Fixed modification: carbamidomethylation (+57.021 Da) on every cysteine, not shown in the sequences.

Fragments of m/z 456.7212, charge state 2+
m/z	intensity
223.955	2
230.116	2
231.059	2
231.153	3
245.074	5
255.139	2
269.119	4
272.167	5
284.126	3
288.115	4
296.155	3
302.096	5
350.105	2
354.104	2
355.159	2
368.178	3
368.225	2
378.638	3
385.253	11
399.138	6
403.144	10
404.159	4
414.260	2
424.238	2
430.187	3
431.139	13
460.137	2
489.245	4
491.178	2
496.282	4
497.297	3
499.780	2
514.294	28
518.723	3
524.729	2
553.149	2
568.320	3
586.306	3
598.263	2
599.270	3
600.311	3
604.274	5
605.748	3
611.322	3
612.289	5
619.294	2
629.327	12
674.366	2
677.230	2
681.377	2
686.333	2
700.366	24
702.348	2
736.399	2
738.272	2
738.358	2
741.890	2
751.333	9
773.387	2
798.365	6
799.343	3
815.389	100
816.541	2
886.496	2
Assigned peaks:
  272.17 y2
  385.25 y3
  514.29 y4
  629.33 y5
  700.37 y6
  815.39 y7
  284.13 b3
  368.23 y3-NH3
  496.28 y4-H2O
  611.32 y5-H2O
  612.29 y5-NH3
  798.37 y7-NH3
  302.10 internal DAD
  431.14 internal DADE
Match: PDADELPR - high
Modified residues: none
Formula: C38H61N11O15
Calculated monoisotopic mass: 911.4349 Da
Error: -7.7 ppm
Explained intensity: 61%
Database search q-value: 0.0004
From protein: Aconitate hydratase, mitochondrial (Aco2, Q99KI0)
Position in protein: 527-534
Organism: Mus musculus
Precursor neutral mass: 911.428 Da
Stretches of unproven order: P7-R8

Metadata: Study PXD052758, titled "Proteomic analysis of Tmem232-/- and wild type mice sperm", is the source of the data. The origin of the sample is Mus musculus. Recorded for this sample: material: sperm from caudal epididymis; time: 8 weeks old; multiplexed genotypes: Tmem232 knockout and wild type. Digestion enzyme: trypsin. Spectra from timsTOF Pro. The software merged each recognised isotope cluster into one peak at charge 1.